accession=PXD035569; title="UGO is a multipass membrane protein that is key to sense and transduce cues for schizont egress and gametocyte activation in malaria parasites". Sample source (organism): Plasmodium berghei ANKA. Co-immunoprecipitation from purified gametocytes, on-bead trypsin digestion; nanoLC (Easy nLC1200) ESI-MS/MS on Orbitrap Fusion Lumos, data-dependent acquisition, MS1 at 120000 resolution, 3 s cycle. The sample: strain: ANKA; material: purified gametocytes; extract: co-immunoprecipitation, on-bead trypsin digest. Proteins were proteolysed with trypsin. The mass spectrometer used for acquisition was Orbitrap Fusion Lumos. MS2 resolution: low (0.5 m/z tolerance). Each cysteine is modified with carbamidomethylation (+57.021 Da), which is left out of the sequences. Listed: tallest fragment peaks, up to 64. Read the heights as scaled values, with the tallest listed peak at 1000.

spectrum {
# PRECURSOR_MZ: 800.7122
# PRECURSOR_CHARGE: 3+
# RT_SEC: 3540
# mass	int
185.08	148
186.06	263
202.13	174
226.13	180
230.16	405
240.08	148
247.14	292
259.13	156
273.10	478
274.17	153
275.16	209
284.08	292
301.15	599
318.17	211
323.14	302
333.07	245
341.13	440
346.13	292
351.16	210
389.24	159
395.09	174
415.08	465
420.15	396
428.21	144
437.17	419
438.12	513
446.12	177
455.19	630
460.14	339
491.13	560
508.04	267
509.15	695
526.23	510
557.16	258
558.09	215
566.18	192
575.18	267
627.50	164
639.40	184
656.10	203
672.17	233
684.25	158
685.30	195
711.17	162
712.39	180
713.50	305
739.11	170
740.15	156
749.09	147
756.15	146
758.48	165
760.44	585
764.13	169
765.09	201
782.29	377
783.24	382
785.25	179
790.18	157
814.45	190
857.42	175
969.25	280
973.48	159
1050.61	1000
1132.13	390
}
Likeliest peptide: HYYSNTDGLIFVVDSNDRER 95%
Precursor error: +0.2 ppm
Intensity explained: 30%
Bonds covered: 9 of 19
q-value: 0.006
Precursor neutral mass: 2399.115 Da
Order not fixed by the main ion series: S4-N5, T6-D7, G8-L9, I10-F11, V12-N16, R18-R20
Fragment annotation:
ion	m/z
a2	273.10
b2	301.15
b5++	333.07
b3-H2O or y7++	446.12
y3	460.14
b9++	526.23
y4-H2O	557.16
y4	575.18
b11++	656.10
y5-NH3	672.17
y13++	760.44
y17++	969.25
y18++	1050.61
y19++	1132.13